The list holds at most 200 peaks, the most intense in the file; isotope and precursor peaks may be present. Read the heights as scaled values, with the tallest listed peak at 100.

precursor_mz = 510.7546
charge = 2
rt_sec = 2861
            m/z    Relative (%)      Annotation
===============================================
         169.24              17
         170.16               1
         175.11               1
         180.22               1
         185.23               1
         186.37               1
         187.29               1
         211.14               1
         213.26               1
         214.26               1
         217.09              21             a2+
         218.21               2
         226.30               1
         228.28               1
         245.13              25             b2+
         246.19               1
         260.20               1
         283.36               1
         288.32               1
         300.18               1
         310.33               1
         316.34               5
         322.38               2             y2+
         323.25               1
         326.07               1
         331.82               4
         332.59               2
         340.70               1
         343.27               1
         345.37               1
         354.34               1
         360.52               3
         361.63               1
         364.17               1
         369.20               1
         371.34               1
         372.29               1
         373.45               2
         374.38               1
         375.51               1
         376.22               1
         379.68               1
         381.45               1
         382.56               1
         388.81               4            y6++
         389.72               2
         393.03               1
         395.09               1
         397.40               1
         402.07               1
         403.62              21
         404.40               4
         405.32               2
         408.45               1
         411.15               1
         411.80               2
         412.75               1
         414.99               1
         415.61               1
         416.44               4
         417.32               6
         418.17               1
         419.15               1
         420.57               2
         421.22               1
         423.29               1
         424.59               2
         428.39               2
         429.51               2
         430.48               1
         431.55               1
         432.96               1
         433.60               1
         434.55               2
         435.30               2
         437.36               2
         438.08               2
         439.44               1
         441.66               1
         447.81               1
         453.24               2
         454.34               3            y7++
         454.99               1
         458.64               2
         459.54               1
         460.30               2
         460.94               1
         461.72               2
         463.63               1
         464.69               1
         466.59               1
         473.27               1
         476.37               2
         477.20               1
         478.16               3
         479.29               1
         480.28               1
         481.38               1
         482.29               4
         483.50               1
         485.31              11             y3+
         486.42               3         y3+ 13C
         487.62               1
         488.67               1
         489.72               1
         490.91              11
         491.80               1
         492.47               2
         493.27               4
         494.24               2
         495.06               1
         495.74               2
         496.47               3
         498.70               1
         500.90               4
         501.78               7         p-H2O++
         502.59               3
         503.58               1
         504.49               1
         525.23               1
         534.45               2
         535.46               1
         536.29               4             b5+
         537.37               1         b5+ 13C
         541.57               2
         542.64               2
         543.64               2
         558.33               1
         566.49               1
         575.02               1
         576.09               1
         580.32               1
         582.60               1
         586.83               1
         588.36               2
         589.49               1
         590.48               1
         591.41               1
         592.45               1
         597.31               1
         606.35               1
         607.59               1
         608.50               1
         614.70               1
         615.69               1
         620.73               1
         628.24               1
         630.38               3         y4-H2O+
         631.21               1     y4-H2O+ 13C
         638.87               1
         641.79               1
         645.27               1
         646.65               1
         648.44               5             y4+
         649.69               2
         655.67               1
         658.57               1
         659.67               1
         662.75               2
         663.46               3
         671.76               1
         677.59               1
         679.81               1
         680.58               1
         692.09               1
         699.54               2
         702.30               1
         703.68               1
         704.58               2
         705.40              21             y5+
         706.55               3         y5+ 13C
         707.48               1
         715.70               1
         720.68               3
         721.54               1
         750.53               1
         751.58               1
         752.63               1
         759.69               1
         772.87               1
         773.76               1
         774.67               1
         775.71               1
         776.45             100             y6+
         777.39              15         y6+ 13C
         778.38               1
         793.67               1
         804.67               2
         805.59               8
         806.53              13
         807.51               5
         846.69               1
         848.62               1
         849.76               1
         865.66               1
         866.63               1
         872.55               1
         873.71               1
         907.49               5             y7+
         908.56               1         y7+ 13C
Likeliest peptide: LMAGYYFR (prob. 85%); or IMAGYYFR (prob. 10%)
Modified residues: none; Calculated monoisotopic mass: 1019.4899 Da

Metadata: The sample is from Acidithiobacillus caldus. Reference proteome of the acidophilic sulfur-oxidising bacterium Acidithiobacillus caldus grown axenically in continuous culture, part of a biomining project studying planktonic and biofilm cells of single and mixed acidophile cultures on chalcopyrite. The digestion used trypsin. MS instrument: LTQ Orbitrap Elite | fragmentation: CID. Low-resolution MS/MS; allow 0.5 m/z on fragment masses.